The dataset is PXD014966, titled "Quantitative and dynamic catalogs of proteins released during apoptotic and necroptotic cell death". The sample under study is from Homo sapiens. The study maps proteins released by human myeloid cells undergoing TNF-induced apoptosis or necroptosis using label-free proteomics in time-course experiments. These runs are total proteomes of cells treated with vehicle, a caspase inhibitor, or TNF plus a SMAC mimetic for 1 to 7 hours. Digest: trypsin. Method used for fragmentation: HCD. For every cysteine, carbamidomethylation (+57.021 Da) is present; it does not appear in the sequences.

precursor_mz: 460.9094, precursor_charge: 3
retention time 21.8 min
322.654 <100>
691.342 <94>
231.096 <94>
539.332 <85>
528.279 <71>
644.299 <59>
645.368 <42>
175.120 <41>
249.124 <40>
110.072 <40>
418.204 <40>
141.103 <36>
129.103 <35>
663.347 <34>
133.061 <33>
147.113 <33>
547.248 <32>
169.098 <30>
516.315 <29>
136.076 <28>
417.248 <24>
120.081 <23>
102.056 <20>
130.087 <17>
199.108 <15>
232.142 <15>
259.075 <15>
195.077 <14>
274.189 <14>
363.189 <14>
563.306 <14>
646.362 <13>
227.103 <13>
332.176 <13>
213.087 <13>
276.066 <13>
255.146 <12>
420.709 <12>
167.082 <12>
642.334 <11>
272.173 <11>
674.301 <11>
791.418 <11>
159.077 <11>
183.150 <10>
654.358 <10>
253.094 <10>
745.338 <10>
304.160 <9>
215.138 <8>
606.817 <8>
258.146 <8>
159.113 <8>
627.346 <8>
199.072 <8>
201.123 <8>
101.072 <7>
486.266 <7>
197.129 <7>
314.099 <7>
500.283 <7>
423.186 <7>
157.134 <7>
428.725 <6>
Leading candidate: PALGNHHDPAVPR
How sure: 0.99
Other candidates: n/a
Modifications: none | Formula: C60H93N21O17 | Calculated monoisotopic mass: 1379.7058 Da | Share of listed intensity explained: 20% | Protein match: Amyloid beta A4 precursor protein-binding family B member 1-interacting protein (APBB1IP, Q7Z5R6) | Protein positions: 495-507 | Neutral mass: 1379.706 Da | Stretches of unproven order: L3-H6, P9-V11
Interpreted peaks: 110.07 H immonium, 141.10 a(2), 169.10 b(2), 175.12 y(1), 255.15 y(2)-NH3, 272.17 y(2), 539.33 y(5), 606.82 y(11)++, 642.33 y(12)++, 654.36 y(6), 791.42 y(7)